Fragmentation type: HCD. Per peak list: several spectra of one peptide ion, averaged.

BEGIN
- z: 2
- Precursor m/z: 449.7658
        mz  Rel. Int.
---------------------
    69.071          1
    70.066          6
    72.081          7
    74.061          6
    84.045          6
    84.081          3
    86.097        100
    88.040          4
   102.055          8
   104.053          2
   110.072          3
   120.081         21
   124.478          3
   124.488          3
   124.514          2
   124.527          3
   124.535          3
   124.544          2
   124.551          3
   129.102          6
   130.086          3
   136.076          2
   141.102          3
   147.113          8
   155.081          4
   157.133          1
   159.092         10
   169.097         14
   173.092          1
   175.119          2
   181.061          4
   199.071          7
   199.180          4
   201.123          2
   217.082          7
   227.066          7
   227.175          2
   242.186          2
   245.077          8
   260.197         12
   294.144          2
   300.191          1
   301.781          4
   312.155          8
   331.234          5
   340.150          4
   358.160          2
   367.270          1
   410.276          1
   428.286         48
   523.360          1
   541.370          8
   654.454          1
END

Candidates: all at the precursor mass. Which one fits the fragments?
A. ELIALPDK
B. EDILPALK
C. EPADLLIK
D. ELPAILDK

B = EDILPALK. Match counts for b and y ions: 1 for A, 8 for B, 2 for C and 1 for D.

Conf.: high
Peak assignments: y(1) = 147.11 | y(2) = 260.20 | y(3) = 331.23 | y(4) = 428.29 | y(5) = 541.37 | y(6) = 654.45 | b(2) = 245.08 | b(3) = 358.16 | y(1)-H2O = 129.10 | y(1)-NH3 = 130.09 | y(2)-H2O = 242.19 | y(4)-H2O = 410.28 | b(2)-H2O = 227.07 | b(3)-H2O = 340.15 | a(1) = 102.06 | a(2) = 217.08 | int(PA-CO) = 141.10 | int(PA) = 169.10 | int(IL-CO) = 199.18 | int(IL) = 227.18 | imm. P = 70.07 | imm. E-H2O = 84.05 | imm. K-NH3 = 84.08 | imm. L/I = 86.10 | imm. D = 88.04